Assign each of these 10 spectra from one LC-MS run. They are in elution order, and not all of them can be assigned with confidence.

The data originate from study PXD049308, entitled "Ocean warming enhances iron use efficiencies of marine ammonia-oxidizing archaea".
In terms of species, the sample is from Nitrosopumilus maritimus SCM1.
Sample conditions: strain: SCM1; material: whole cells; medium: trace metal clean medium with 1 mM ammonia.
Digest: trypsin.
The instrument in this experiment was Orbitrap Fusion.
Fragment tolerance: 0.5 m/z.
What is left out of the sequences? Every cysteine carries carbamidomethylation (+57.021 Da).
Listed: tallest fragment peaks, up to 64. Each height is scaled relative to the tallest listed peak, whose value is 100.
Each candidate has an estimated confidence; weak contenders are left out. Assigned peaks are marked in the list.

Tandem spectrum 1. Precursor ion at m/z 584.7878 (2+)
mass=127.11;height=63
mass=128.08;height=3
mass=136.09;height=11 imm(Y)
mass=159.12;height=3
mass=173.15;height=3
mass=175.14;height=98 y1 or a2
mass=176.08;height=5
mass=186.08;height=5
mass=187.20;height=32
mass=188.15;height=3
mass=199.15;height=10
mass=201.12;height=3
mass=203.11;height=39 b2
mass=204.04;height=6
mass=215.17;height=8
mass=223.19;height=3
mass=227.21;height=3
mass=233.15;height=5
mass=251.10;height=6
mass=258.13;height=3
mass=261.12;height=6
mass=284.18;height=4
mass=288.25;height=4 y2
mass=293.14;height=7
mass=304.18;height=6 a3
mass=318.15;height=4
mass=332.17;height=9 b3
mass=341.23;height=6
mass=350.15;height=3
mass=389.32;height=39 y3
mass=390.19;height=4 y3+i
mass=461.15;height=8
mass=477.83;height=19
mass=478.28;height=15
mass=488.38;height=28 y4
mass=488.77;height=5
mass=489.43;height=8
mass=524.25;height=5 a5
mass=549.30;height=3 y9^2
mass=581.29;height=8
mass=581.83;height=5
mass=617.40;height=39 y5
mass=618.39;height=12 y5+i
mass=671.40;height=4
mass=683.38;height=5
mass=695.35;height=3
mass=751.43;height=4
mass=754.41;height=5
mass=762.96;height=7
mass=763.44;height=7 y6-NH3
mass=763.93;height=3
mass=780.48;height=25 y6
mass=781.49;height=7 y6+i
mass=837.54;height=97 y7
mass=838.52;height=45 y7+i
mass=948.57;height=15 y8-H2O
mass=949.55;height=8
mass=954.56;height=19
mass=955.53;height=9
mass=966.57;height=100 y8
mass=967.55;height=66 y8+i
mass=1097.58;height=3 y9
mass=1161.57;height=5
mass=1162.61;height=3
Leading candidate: AMEGYEVTIR
Conf.: 99%
Alternative assignments: none in contention
Formula: C50H81N13O17S
Intensity explained: 66%
Stretches of unproven order: I9-R10

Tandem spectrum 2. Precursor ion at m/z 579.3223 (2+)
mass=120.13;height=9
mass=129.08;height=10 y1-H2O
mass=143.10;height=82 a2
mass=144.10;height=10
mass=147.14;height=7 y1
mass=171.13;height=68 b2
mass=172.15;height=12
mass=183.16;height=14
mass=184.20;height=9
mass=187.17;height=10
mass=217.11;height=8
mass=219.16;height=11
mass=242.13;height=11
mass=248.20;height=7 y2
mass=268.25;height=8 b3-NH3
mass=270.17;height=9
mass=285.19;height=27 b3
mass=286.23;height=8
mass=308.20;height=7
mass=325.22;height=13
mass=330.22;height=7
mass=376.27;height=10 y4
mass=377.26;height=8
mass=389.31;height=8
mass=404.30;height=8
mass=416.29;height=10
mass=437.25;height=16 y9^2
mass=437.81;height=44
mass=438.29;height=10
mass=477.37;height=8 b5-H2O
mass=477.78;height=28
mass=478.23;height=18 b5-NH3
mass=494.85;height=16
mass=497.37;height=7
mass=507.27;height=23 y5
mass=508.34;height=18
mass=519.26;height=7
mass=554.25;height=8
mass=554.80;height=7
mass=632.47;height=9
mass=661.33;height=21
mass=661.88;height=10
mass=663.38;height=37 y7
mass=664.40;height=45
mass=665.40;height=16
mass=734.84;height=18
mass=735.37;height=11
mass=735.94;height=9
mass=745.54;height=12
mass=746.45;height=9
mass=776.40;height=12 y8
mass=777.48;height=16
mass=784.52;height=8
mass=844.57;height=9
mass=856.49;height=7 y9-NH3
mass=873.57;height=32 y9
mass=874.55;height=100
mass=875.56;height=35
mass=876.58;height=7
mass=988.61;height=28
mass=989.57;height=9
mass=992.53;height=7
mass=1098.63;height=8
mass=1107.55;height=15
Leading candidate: AVNPIGVMGATK
Conf.: 99%
Alternative assignments: none in contention
Formula: C50H88N14O15S
Intensity explained: 34%
Stretches of unproven order: A1-V2, G6-V7, G9-A10

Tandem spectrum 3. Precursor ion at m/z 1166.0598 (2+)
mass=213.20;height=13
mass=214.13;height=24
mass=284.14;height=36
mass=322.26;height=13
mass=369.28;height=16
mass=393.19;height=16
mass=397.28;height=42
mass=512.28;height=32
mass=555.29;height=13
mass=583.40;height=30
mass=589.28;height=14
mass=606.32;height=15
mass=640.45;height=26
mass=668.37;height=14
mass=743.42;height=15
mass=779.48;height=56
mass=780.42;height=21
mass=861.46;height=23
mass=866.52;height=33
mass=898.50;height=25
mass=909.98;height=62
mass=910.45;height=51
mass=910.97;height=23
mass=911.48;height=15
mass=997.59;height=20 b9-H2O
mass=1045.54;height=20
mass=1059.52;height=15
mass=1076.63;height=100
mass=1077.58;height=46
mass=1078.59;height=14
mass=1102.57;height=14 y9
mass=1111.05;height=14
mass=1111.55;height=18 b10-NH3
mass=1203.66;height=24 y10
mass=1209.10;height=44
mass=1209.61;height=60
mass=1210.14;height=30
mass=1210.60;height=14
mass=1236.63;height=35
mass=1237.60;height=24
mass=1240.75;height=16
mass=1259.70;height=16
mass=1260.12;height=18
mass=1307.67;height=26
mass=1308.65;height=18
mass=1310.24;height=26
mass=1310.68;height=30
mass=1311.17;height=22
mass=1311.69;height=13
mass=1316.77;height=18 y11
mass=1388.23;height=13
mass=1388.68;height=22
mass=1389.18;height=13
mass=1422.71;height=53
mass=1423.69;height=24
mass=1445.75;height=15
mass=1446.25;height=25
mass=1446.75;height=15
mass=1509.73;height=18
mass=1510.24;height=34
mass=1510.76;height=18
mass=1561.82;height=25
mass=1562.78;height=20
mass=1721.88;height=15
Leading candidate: SNSINNEQQITDLENNLQEK
Conf.: 60%
Alternative assignments: none in contention

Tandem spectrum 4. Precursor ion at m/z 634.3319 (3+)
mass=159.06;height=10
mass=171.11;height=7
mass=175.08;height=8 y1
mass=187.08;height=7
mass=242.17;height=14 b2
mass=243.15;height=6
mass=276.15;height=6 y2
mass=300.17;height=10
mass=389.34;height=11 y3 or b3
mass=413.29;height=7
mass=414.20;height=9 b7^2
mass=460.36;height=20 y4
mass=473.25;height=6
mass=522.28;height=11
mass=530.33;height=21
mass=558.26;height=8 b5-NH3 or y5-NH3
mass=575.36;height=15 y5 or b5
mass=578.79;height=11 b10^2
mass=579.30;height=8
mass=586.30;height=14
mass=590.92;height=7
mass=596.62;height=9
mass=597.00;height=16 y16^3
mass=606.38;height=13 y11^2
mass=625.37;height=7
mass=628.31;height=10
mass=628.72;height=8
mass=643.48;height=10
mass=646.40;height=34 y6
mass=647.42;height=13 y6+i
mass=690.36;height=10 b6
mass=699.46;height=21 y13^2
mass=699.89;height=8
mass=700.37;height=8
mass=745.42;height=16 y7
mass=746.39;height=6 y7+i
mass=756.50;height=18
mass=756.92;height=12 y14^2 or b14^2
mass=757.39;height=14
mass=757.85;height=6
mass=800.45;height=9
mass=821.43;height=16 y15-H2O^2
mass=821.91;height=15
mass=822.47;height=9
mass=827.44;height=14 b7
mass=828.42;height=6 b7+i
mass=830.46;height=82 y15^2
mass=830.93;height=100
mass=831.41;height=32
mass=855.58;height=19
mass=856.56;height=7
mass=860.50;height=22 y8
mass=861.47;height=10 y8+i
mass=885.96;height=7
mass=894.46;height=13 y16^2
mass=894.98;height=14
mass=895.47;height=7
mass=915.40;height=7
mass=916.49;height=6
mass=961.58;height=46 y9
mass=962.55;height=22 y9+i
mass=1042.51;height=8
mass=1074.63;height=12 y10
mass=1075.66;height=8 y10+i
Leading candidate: IKFDADHLTDVADAITR
Conf.: 99%
Alternative assignments: none in contention
Formula: C83H133N23O28
Intensity explained: 52%
Stretches of unproven order: F3-D4, A5-D6, A12-D13, A14-I15

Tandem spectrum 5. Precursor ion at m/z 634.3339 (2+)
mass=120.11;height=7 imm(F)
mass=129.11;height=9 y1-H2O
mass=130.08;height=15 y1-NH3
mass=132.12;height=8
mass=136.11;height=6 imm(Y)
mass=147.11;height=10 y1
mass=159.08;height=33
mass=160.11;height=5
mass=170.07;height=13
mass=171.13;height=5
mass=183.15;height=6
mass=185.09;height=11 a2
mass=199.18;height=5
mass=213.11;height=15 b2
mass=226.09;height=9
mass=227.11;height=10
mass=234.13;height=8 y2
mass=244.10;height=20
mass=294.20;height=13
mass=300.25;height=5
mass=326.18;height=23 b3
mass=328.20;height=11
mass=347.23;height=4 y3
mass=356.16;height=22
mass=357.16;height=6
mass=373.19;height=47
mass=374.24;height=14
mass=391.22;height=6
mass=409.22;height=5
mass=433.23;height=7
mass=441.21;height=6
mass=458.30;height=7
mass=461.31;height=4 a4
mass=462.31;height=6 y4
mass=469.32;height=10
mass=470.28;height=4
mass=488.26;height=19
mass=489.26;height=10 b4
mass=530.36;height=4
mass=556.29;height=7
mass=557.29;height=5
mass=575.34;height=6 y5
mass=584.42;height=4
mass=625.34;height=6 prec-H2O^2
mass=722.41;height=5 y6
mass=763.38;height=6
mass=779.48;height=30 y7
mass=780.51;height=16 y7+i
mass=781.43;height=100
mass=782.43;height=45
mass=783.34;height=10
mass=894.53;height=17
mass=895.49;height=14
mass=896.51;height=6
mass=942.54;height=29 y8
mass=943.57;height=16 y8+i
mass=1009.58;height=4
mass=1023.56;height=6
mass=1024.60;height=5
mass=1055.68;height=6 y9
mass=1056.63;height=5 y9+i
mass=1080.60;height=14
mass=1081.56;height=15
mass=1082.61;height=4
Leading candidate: DPLYGFIDISK
Conf.: 99%
Alternative assignments: none in contention
Formula: C60H90N12O18
Intensity explained: 30%
Stretches of unproven order: D1-P2

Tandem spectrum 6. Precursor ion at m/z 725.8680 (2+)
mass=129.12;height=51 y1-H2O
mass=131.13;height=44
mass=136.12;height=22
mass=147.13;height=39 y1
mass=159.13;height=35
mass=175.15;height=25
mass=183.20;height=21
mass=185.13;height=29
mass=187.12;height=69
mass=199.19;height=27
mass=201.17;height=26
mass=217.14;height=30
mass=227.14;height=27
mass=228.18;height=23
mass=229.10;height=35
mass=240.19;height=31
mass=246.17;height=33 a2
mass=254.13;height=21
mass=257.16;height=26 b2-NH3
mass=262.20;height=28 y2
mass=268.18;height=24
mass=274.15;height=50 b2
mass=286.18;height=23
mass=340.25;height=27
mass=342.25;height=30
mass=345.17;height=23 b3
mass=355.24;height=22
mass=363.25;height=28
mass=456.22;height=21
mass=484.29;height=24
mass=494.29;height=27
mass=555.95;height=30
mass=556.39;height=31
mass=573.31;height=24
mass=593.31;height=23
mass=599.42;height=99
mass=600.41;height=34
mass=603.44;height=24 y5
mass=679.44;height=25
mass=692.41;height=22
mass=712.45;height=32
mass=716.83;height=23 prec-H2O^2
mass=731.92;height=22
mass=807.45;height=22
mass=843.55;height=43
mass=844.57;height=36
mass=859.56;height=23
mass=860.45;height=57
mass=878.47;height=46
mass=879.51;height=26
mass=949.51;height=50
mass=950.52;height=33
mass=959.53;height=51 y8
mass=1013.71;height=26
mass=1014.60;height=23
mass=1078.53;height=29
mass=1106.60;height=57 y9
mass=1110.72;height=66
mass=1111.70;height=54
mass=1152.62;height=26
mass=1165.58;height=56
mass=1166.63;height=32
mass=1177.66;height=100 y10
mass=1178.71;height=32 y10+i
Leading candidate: LCAFDQILDIDK
Conf.: 99%
Alternative assignments: none in contention
Formula: C64H103N15O21S
Intensity explained: 24%
Stretches of unproven order: L1-C2, D5-I7, L8-I10

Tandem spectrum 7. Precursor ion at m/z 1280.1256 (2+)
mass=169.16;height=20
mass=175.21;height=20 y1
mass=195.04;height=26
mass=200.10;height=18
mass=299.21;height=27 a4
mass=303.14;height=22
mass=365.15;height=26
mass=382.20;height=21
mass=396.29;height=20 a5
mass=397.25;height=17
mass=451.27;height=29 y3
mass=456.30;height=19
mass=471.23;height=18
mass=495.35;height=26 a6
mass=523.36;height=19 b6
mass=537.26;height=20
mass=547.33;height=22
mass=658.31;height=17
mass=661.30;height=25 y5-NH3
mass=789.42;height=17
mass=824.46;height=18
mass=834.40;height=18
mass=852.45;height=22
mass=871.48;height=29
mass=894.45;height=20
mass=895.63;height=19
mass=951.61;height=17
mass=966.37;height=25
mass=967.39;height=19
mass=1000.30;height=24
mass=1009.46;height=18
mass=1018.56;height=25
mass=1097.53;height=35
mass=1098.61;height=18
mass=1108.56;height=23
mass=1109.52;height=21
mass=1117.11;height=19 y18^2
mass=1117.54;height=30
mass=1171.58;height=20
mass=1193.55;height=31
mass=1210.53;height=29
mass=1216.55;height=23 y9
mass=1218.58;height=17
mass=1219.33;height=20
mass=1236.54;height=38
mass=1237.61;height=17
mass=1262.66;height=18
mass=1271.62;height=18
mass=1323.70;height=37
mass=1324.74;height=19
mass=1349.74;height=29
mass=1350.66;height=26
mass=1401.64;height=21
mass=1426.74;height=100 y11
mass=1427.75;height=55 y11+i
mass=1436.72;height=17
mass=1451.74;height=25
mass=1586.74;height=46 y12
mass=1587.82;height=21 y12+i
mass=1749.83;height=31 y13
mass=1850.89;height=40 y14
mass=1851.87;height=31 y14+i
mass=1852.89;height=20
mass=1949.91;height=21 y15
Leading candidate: VGGLPVSVTYCPLCYTNQVFER
Conf.: 90%
Alternative assignments: GHLDNLSDNMLLGAVNAYNDEVGK (confidence 5%)
Formula: C114H175N29O34S2
Intensity explained: 35%
Stretches of unproven order: V1-L4, P5-V6, P12-L13, C14-V19, F20-E21

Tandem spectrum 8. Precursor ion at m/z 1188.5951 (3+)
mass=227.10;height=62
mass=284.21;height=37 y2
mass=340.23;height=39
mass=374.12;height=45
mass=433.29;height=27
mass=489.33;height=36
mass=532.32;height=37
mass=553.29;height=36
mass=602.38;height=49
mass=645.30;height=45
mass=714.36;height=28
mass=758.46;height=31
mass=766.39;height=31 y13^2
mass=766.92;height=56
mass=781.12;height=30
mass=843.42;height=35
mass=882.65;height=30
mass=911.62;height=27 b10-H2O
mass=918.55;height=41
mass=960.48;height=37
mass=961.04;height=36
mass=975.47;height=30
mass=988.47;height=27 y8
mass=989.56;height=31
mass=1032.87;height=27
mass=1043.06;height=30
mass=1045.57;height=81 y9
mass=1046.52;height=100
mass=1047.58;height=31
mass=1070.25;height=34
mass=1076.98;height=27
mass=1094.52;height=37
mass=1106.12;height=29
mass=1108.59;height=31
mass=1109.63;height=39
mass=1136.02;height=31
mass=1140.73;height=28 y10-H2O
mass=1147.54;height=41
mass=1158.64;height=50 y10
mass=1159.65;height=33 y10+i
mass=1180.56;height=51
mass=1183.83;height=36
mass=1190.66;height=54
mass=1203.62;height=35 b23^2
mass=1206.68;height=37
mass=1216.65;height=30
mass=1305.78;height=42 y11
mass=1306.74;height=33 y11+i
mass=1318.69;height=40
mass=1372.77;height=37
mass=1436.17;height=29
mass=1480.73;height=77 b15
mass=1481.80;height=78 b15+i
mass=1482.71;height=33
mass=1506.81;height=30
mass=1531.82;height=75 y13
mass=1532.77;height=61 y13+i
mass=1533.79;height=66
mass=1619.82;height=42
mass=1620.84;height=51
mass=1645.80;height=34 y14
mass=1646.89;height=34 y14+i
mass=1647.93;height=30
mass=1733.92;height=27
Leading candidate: LSGADAVESVHLTAEPQNVNPEFIGALDEYLHK
Conf.: 90%
Alternative assignments: none in contention
Formula: C158H243N41O53
Intensity explained: 30%
Stretches of unproven order: L1-E15, P16-V19, P21-E22, A26-L31, H32-K33

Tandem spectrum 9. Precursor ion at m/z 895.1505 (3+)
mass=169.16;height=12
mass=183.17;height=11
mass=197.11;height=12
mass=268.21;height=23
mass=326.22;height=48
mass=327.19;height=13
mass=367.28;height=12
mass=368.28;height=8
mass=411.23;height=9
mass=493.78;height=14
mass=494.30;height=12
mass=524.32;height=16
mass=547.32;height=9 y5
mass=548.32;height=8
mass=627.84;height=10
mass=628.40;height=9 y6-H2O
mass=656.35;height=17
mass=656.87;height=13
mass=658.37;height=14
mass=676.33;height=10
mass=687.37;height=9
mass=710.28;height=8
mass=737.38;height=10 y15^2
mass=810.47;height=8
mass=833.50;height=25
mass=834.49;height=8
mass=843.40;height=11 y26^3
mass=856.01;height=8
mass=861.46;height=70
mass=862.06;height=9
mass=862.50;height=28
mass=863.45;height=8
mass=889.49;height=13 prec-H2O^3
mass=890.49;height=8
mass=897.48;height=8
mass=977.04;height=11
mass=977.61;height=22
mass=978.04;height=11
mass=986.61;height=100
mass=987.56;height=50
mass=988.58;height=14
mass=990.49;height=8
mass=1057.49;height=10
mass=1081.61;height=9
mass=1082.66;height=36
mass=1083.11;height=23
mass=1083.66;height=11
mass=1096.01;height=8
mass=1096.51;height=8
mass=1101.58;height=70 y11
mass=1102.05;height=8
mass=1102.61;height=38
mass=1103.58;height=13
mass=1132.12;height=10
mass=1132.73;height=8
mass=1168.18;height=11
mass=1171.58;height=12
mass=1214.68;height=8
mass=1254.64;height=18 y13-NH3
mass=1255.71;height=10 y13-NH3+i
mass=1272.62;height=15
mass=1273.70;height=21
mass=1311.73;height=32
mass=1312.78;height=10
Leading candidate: GVPVAVPLPHVSGSDVAGDVIAVGEDVK
Conf.: 60%
Alternative assignments: none in contention

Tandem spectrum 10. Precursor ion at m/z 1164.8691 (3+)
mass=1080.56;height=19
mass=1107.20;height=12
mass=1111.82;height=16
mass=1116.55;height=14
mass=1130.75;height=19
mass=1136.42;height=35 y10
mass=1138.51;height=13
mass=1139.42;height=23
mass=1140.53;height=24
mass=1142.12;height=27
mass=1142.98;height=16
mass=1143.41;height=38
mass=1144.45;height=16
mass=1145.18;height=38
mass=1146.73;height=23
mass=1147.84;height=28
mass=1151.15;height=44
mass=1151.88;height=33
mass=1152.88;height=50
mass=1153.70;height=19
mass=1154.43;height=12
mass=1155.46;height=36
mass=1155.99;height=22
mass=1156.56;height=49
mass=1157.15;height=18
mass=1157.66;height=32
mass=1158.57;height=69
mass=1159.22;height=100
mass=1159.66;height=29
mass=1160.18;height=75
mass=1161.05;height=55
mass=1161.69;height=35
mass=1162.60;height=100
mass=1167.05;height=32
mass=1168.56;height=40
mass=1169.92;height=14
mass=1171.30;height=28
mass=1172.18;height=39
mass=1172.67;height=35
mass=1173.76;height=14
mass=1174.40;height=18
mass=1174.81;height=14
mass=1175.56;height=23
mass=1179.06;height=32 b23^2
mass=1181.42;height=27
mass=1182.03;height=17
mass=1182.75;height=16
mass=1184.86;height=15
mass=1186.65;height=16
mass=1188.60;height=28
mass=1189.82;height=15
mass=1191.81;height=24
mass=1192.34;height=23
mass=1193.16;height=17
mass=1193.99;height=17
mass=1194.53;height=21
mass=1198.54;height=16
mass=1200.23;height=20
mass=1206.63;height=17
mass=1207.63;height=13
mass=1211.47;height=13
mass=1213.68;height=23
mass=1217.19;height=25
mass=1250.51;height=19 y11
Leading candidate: LFWNNM(ox)KPNGGGEPGGSIADAINDSFGSFSDFK
Conf.: 55%
Alternative assignments: none in contention